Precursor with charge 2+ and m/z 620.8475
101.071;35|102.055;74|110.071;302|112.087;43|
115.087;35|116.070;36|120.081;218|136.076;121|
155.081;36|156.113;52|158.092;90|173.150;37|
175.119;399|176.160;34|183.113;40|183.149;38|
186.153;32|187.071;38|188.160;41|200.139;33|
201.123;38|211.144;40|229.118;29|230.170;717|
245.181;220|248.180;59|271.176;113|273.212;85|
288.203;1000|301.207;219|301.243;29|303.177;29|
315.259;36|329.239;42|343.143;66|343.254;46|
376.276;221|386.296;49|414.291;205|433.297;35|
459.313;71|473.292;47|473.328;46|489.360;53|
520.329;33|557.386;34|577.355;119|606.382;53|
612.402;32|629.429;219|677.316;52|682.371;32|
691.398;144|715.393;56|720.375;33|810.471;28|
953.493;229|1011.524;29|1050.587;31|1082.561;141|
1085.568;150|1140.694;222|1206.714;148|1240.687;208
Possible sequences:
#1 (tmt)-ALYNFDLR (99%)
Mods: a TMT 6/10/11-plex tag on the N-terminus; Theoretical neutral mass: 1239.6815 Da; Precursor mass error: -0.8 ppm; Intensity explained: 56%; Bond coverage: 6 of 7; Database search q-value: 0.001; Protein match: E3 ubiquitin-protein ligase SH3RF2 (SH3RF2, Q8TEC5); Residues: 194-201
Explained peaks: 175.119 = y1, 288.203 = y2, 301.207 = b1, 414.291 = b2, 577.355 = b3, 691.398 = b4, 953.493 = b6, 158.092 = y1-NH3, 271.176 = y2-NH3, 273.212 = a1, 386.296 = a2, 1240.687 = precursor, 201.123 = int DL-CO, 229.118 = int DL, 112.087 = R-NH3 immonium, 120.081 = F immonium, 136.076 = Y immonium, 230.170 = whole tag

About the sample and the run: This sample is of Homo sapiens origin. Sample details: material: esophageal biopsy; multiplexed: Barrett's esophagus, paired adjacent normal and non-Barrett's control biopsies. Cleaved with trypsin. The mass spectrometer used for acquisition was Q Exactive HF-X. Multiply charged fragments may be listed at their singly charged m/z, since the data were charge-deconvoluted.